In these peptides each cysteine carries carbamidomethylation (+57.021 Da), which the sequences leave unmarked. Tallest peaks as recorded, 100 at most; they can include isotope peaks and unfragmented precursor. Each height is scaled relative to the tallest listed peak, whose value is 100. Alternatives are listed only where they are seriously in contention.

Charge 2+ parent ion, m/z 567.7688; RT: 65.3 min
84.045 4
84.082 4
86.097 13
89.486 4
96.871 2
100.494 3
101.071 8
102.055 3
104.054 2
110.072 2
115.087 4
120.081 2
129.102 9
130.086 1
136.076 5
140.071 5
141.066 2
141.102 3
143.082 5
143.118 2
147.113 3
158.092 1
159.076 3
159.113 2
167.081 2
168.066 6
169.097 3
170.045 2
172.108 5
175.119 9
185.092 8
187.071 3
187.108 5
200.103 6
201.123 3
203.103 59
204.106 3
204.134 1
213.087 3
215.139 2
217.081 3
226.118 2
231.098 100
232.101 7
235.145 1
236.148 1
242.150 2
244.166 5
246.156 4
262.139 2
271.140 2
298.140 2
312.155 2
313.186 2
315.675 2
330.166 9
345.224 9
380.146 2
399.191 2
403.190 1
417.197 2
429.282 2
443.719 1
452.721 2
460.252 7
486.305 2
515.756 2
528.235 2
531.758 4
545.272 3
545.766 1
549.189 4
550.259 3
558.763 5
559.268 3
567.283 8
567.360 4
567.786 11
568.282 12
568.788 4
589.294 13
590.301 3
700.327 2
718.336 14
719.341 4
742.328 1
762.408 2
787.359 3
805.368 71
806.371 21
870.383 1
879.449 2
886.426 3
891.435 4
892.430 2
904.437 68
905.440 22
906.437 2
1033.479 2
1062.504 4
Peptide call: TEVSEEDVAR - 0.99
Modified residues: none
Formula: C45H75N13O21
Precursor mass error: +2.6 ppm
Bond coverage: 9 of 9
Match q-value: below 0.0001
Ions assigned: 175.119 [y1] | 246.156 [y2] | 345.224 [y3] | 460.252 [y4] | 589.294 [y5] | 718.336 [y6] | 805.368 [y7] | 403.190 [y7^2+] | 904.437 [y8] | 452.721 [y8^2+] | 1033.479 [y9] | 231.098 [b2] | 330.166 [b3] | 417.197 [b4] | 158.092 [y1-NH3] | 700.327 [y6-H2O] | 787.359 [y7-H2O] | 886.426 [y8-H2O] | 443.719 [y8-H2O^2+] | 213.087 [b2-H2O] | 312.155 [b3-H2O] | 399.191 [b4-H2O] | 528.235 [b5-H2O] | 203.103 [a2] | 558.763 [precursor-H2O^2+] | 159.113 [internal-VS-CO] | 169.097 [internal-VS-H2O] | 187.108 [internal-VS] | 217.081 [internal-SE] | 84.045 [imm. E-H2O] | 102.055 [imm. E] | 204.106 [a2 13C] | 232.101 [b2 13C] | 559.268 [precursor-H2O^2+ 13C] | 590.301 [y5 13C] | 719.341 [y6 13C] | 806.371 [y7 13C] | 905.440 [y8 13C] | 906.437 [y8 13C2]

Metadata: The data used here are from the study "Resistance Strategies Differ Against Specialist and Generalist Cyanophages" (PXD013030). Sample details: organism: Synechococcus; treatment: cyanophage infection. Protein digestion was performed with trypsin. Mass spectrometer: Q Exactive. Fragmentation method: HCD.